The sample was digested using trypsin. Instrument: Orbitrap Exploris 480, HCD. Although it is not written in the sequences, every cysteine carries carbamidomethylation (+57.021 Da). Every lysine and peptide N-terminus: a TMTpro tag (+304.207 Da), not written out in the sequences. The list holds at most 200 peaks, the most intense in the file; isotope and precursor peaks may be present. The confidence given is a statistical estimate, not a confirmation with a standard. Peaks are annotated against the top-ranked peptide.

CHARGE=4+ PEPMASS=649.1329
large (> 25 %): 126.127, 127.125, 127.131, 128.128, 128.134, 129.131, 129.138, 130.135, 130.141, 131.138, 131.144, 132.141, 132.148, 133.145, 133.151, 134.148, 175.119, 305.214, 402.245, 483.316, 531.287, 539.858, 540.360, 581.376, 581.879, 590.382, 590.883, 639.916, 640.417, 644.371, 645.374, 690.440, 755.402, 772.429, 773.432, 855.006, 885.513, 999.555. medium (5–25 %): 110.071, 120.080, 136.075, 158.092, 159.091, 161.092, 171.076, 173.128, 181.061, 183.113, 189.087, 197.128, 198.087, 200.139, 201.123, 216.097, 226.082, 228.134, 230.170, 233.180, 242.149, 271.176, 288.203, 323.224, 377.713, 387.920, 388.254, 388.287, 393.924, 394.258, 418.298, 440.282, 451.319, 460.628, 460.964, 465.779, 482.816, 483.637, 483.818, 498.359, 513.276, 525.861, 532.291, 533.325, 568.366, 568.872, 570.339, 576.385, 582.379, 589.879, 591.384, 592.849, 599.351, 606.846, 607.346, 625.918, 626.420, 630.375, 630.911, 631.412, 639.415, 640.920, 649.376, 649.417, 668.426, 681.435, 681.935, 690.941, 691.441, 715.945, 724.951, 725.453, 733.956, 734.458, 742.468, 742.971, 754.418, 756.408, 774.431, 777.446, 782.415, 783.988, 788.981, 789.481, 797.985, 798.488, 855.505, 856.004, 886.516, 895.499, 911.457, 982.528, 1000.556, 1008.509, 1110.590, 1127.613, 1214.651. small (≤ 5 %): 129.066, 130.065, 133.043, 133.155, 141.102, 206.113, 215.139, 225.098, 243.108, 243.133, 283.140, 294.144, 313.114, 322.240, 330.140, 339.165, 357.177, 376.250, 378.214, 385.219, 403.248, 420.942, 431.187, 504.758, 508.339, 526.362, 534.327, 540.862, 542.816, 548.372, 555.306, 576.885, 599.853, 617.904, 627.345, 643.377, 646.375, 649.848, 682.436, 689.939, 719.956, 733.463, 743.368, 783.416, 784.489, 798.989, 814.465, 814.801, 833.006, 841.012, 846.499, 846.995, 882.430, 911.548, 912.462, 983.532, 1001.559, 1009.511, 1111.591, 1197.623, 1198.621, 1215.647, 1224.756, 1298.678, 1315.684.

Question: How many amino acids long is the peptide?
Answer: The peptide is 17 residues long.

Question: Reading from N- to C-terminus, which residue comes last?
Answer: Arginine (R).

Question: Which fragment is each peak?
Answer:
* 175.119 = y1 +R
* 288.203 = y2 +L
* 402.245 = y3 +N
* 531.287 = y4 +E
* 644.371 = y5 +L
* 772.429 = y6 +Q
* 885.513 = y7 +L
* 999.555 = y8 +N
* 1127.613 = y9 +Q
* 1214.651 = y10 +S
* 1315.684 = y11 +T
* 418.298 = b1 +L
* 533.325 = b2 +D
* 483.316 = b3++ +K
* 539.858 = b4++ +L
* 590.382 = b5++ +T
* 639.916 = b6++ +V
* 690.440 = b7++ +T
* 733.956 = b8++ +S
* 797.985 = b9++ +Q
* 855.006 = b10++ +N
* 911.548 = b11++ +L
* 158.092 = y1-NH3
* 271.176 = y2-NH3
* 385.219 = y3-NH3
* 513.276 = y4-H2O
* 627.345 = y5-NH3
* 754.418 = y6-H2O
* 755.402 = y6-NH3
* 377.713 = y6-H2O++
* 982.528 = y8-NH3
* 1110.590 = y9-NH3
* 555.306 = y9-H2O++
* 1197.623 = y10-NH3
* 1298.678 = y11-NH3
* 581.376 = b5-H2O++
* 630.911 = b6-H2O++
* 681.435 = b7-H2O++
* 724.951 = b8-H2O++
* 788.981 = b9-H2O++
* 846.499 = b10-NH3++
* 161.092 = int TS-CO
* 171.076 = int TS-H2O
* 173.128 = int TV-CO
* 183.113 = int TV-H2O
* 189.087 = int TS
* 197.128 = int LT-H2O
* 198.087 = int SQ-H2O
* 200.139 = int NL-CO
* 201.123 = int TV
* 215.139 = int LT
* 216.097 = int SQ
* 228.134 = int NL
* 242.149 = int LQ
* 243.108 = int QN
* 243.133 = int LE
* 330.140 = int SQN
* 339.165 = int LEN-H2O
* 357.177 = int LEN
* 431.187 = int TSQN
* 305.214 = cleaved tag
* 126.127 = reporter ion
* 127.125 = reporter ion
* 127.131 = reporter ion
* 128.128 = reporter ion
* 128.134 = reporter ion
* 129.131 = reporter ion
* 129.138 = reporter ion
* 130.135 = reporter ion
* 130.141 = reporter ion
* 131.138 = reporter ion
* 131.144 = reporter ion
* 132.141 = reporter ion
* 132.148 = reporter ion
* 133.145 = reporter ion
* 133.151 = reporter ion
* 133.155 = reporter ion
* 134.148 = reporter ion
* 378.214 = y6-H2O++ isotope
* 403.248 = y3 isotope
* 483.818 = b3++ isotope
* 532.291 = y4 isotope
* 534.327 = b2 isotope
* 540.360 = b4++ isotope
* 540.862 = b4++ 2nd isotope
* 581.879 = b5-H2O++ isotope
* 582.379 = b5-H2O++ 2nd isotope
* 590.883 = b5++ isotope
* 591.384 = b5++ 2nd isotope
* 631.412 = b6-H2O++ isotope
* 640.417 = b6++ isotope
* 640.920 = b6++ 2nd isotope
* 645.374 = y5 isotope
* 646.375 = y5 2nd isotope
* 681.935 = b7-H2O++ isotope
* 682.436 = b7-H2O++ 2nd isotope
* 690.941 = b7++ isotope
* 691.441 = b7++ 2nd isotope
* 725.453 = b8-H2O++ isotope
* 734.458 = b8++ isotope
* 756.408 = y6-NH3 isotope
* 773.432 = y6 isotope
* 774.431 = y6 2nd isotope
* 789.481 = b9-H2O++ isotope
* 798.488 = b9++ isotope
* 798.989 = b9++ 2nd isotope
* 846.995 = b10-NH3++ isotope
* 855.505 = b10++ isotope
* 856.004 = b10++ 2nd isotope
* 886.516 = y7 isotope
* 983.532 = y8-NH3 isotope
* 1000.556 = y8 isotope
* 1001.559 = y8 2nd isotope
* 1111.591 = y9-NH3 isotope
* 1198.621 = y10-NH3 isotope
* 1215.647 = y10 isotope

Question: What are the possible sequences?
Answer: LDKLTVTSQNLQLENLR (high)

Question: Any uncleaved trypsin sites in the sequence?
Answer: 1, C-terminal to K3.

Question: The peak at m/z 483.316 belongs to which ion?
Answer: What appears at m/z 483.316 is b3++, namely the first 3 residues (LDK), charge 2+.

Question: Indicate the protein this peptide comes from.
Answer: HLA class II histocompatibility antigen gamma chain (CD74, P04233), residues 78 to 94.